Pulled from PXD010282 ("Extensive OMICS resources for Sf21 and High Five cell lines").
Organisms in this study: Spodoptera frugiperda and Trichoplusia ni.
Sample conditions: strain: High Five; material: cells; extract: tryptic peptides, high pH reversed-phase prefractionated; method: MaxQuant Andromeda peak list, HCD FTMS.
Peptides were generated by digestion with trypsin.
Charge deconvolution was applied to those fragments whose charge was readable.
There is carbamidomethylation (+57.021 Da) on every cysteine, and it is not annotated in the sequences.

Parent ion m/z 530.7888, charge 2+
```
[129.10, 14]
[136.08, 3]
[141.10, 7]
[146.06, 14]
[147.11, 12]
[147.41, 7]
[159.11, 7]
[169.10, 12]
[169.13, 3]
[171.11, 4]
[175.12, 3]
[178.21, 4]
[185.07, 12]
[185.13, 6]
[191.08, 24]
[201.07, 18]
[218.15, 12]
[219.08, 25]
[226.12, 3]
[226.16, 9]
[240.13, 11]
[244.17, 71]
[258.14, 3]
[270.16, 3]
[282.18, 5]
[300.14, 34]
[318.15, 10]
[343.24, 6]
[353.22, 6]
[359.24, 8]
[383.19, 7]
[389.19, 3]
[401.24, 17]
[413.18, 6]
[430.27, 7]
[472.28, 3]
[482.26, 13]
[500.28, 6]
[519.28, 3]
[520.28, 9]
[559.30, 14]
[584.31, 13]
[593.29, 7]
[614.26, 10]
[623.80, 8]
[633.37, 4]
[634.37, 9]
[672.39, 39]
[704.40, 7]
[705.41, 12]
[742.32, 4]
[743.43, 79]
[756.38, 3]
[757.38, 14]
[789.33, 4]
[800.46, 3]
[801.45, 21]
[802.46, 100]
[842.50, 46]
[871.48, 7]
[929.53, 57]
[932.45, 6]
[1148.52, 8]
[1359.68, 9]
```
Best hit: MSVALESVPK (prob. 99%)
PTMs: none; Precursor mass error: -0.4 ppm; Intensity explained: 54%; Bonds covered: 9 of 9; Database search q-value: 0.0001; Source protein: Sex-regulated protein janus-A (LOC113496671, A0A7E5VUE7); Protein positions: 30-39; Protein's organism: Trichoplusia ni; Observed mass: 1059.563 Da; Residues the ladder does not order: none
Matched peaks: 129.10 y1-18, 147.11 y1, 171.11 VA internal, 185.13 AL internal, 191.08 a2, 201.07 b2-18, 219.08 b2, 226.16 y2-18, 240.13 SVA-18 internal, 244.17 y2, 258.14 SVA internal, 300.14 b3-18, 318.15 b3, 343.24 y3, 389.19 b4, 430.27 y4, 559.30 y5, 672.39 y6, 743.43 y7, 842.50 y8, 929.53 y9